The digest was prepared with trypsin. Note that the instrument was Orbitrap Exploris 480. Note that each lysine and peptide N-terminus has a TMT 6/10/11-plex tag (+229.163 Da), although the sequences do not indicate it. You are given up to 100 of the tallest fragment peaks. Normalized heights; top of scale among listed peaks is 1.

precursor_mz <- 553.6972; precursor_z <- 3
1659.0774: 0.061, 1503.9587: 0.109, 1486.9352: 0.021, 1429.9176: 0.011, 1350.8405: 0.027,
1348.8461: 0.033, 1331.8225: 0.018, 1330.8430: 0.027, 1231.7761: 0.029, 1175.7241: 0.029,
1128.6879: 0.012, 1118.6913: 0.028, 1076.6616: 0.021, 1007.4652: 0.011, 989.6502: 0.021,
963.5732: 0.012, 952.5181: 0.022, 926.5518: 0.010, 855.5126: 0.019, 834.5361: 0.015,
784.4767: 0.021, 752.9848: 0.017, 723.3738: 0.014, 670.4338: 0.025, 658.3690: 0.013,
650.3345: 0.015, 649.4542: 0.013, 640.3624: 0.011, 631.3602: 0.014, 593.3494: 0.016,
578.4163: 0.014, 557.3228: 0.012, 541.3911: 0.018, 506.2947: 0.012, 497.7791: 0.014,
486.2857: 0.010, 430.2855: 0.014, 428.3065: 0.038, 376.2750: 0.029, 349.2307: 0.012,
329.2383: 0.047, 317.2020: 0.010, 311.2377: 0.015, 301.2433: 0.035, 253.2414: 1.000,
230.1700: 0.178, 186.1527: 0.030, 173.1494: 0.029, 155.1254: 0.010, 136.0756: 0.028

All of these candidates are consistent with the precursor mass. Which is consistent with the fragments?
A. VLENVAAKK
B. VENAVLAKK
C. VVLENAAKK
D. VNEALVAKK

C fits best. Ion matches (b and y): 6 for A, 5 for B, 12 for C and 5 for D.

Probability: 99%
Marked peaks: cleaved tag 230.1700; a1 301.2433; b1 329.2383; y1 376.2750; b2 428.3065; b3 541.3911; b4 670.4338; b5 784.4767; b6 855.5126; b7 926.5518; y5 989.6502; y6 1118.6913; y7 1231.7761; y8 1330.8430; parent 1659.0774